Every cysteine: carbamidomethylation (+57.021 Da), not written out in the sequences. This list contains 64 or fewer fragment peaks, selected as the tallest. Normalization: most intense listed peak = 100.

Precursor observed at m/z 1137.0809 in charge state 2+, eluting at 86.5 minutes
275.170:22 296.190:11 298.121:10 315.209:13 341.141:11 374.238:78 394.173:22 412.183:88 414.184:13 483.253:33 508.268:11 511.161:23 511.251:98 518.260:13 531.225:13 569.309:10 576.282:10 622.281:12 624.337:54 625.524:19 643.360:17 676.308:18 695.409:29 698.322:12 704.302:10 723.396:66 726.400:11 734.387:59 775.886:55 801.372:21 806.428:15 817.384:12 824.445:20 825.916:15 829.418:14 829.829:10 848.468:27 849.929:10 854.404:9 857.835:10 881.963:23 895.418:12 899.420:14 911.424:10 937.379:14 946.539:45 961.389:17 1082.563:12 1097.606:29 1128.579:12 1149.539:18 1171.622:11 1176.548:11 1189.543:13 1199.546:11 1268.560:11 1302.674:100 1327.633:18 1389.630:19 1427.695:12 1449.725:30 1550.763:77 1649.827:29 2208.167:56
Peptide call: (pyro)-QATGAVLVTM(ox)GGNQVLCTVVGAK
Certainty: near certain, 99%
Elemental formula: C96H165N27O32S2
Monoisotopic mass: 2272.1555 Da
Matched intensity: 62%
Backbone bonds with an ion: 11 of 22
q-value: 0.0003
Observed mass: 2272.147 Da
Order not fixed by the main ion series: Q1-G4, G11-Q14, V15-L16, C17-V19, G21-K23
Labelled peaks: 1302.674 (y13), 511.251 (b6), 412.183 (b5), 374.238 (y4), 1550.763 (y15), 723.396 (b8), 734.387 (y7), 775.886 (y15(2+)), 624.337 (b7), 946.539 (y9), 483.253 (a6), 1449.725 (y14), 1649.827 (y16), 695.409 (a8), 881.963 (y17(2+)), 275.170 (y3), 394.173 (b5-18), 824.445 (b9), 1327.633 (b14), 806.428 (b9-18), 1128.579 (precursor-17(2+)), 1171.622 (y11-17), 341.141 (b4)

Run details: The protease used was trypsin. Mass spectrometer: timsTOF Pro.